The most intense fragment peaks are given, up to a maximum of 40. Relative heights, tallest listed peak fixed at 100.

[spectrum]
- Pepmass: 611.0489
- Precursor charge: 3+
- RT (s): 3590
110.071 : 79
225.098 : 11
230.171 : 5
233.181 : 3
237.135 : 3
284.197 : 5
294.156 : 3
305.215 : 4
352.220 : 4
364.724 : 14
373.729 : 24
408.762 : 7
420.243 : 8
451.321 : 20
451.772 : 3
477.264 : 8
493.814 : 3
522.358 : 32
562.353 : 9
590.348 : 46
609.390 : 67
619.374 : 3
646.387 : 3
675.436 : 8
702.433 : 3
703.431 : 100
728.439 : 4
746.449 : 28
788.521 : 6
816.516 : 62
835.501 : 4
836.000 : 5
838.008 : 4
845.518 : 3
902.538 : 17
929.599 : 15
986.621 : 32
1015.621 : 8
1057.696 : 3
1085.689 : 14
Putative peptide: (+304.21)-DGLLIIGVHSAK(+304.21) [99%]
Elemental formula: C71[13C]14H145N17[15N]4O22; Calculated mass: 1830.1224 Da; Error: +1.3 ppm; Explained intensity: 94%; Backbone bonds with an ion: 11 of 11; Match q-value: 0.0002; Protein: NHL repeat-containing protein 2 (NHLRC2, Q8NBF2); Protein positions: 111-122; Protein's organism: Homo sapiens; Residues the ladder does not order: none
Interpreted peaks: 451.321 y1; 522.358 y2; 609.390 y3; 746.449 y4; 373.729 y4++; 845.518 y5; 902.538 y6; 451.772 y6++; 1015.621 y7; 420.243 b1; 477.264 b2; 590.348 b3; 703.431 b4; 816.516 b5; 929.599 b6; 986.621 b7; 1085.689 b8; 728.439 y4-H2O; 364.724 y4-H2O++; 646.387 b10-H2O++; 562.353 a3; 675.436 a4; 788.521 a5; 1057.696 a8; 225.098 internal HS; 237.135 internal VH; 284.197 internal GLL; 294.156 internal GVH; 110.071 imm H; 305.215 tag ion

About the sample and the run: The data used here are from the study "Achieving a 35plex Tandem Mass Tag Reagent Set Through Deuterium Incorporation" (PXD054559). The sample originates from Homo sapiens. Conditions of this sample: material: cells. Digestion was done with trypsin. These are HCD spectra.